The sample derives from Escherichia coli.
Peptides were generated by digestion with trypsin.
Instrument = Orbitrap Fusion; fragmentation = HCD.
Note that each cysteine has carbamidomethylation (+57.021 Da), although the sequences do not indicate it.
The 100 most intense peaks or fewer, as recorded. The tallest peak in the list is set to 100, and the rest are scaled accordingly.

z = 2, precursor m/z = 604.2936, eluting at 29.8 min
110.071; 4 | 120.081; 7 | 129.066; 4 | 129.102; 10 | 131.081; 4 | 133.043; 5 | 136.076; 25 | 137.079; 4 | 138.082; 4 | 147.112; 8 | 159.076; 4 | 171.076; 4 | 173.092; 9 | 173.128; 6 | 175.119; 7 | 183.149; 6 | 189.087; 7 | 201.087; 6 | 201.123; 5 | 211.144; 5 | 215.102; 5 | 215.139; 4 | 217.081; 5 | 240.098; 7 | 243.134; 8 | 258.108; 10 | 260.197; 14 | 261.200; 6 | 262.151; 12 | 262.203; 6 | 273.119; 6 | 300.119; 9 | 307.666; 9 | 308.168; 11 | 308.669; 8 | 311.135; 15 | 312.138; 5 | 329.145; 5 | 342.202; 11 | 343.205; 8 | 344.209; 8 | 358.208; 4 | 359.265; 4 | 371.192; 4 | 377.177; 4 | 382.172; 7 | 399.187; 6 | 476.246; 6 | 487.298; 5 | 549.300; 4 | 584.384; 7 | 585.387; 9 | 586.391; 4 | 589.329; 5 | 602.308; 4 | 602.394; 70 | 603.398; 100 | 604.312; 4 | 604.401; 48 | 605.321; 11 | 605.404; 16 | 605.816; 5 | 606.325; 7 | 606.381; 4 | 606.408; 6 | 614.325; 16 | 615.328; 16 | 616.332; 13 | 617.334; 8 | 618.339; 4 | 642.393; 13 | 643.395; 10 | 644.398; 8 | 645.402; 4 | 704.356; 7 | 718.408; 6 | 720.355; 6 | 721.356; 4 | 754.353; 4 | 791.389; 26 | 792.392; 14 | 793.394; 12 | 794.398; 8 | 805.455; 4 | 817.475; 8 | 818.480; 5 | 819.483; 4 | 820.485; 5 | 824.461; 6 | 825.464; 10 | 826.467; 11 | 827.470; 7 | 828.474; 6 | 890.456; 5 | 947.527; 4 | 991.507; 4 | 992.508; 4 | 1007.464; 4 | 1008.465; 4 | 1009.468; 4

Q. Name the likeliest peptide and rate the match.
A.
1) ESTVSDIVDSR | almost certain, 99%

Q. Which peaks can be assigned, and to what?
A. 175.119 = y1 | 189.087 = a2 | 217.081 = b2 | 262.151 = y2 | 300.119 = b3-H2O | 377.177 = y3 | 399.187 = b4-H2O | 476.246 = y4 | 589.329 = y5 | 704.356 = y6 | 791.389 = y7 | 792.392 = y7 13C | 793.394 = y7 13C2 | 794.398 = y7 13C3 | 890.456 = y8 | 991.507 = y9 | 992.508 = y9 13C

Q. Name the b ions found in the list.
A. b2.